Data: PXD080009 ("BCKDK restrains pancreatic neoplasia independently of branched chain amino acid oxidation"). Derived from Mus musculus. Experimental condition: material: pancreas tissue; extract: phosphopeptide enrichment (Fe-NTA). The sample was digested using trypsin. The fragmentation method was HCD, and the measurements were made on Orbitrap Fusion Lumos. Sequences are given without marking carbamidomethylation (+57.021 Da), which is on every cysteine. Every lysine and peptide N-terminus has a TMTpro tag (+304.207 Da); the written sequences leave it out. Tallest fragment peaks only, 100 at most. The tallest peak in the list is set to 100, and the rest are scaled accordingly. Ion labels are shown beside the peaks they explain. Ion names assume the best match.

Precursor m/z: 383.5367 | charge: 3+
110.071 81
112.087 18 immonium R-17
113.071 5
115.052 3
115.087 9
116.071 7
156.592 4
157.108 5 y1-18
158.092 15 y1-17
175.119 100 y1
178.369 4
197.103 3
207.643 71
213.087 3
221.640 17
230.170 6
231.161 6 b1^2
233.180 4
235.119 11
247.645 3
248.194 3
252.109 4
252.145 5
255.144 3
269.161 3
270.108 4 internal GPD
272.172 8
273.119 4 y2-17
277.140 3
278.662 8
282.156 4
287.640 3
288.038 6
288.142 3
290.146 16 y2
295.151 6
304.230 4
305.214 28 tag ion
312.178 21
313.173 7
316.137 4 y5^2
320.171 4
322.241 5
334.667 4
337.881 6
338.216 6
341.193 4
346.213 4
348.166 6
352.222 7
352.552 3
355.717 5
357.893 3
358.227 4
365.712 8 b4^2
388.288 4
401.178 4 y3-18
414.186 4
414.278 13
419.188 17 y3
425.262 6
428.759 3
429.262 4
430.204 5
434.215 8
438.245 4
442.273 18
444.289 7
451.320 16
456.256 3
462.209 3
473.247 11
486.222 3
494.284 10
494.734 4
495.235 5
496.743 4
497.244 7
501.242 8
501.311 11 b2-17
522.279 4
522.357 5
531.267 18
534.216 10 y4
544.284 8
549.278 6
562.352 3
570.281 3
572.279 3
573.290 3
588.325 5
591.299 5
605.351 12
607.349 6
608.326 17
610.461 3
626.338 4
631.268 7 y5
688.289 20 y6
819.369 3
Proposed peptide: RGPDEDR
ID confidence: very strong
Alternatives: -
Mods: only the fixed ones; Monoisotopic mass: 1147.5906 Da; Intensity explained: 30%; Backbone bonds with an ion: 6 of 6; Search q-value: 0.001; Protein match: Eukaryotic translation initiation factor 3 subunit A (Eif3a, P23116); Residues: 970-976; Taxon: Mus musculus; Measured neutral mass: 1147.588 Da; Order not shown by the fragments: none